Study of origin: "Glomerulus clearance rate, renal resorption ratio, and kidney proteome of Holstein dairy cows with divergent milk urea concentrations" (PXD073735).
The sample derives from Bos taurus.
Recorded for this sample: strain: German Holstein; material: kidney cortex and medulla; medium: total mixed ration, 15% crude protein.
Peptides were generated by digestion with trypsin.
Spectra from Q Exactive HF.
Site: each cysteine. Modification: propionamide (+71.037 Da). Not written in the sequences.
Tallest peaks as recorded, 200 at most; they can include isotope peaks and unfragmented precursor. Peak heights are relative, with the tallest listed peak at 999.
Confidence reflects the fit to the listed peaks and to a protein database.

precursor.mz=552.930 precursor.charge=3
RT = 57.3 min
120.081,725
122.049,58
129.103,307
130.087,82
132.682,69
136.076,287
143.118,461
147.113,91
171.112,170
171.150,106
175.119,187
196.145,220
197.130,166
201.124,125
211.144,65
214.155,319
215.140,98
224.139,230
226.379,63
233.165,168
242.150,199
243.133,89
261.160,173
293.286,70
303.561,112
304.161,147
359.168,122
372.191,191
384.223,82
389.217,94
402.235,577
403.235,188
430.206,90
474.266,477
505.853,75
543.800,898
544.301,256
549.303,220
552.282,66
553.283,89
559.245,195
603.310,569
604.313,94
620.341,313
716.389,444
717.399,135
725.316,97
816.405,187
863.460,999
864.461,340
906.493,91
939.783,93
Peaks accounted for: 147.11 = y1 +K | 402.24 = y4 +PTG | 549.30 = y5 +F | 620.34 = y6 +A | 863.46 = y9 +GSV | 171.11 = b2 +GL | 129.10 = y1-H2O | 130.09 = y1-NH3 | 384.22 = y4-H2O | 603.31 = y6-NH3 | 143.12 = a2 | 215.14 = internal LE-CO | 243.13 = internal LE | 120.08 = F immonium | 136.08 = Y immonium | 403.24 = y4 13C | 604.31 = y6-NH3 13C | 864.46 = y9 13C
Putative IDs: {"GLEDSYEGSVAFPTGK": 0.90}
Molecular formula: C73H109N17O27
Calculated monoisotopic mass: 1655.7679 Da
Explained intensity: 48%
Backbone bonds with an ion: 6 of 15
Protein: Putative phospholipase B-like 2 (PLBD2, Q2KIY5)
Location: 191-206
Organism: Bos taurus
Order taken from the database: G1-L2, E3-E7, G8-V10, P13-G15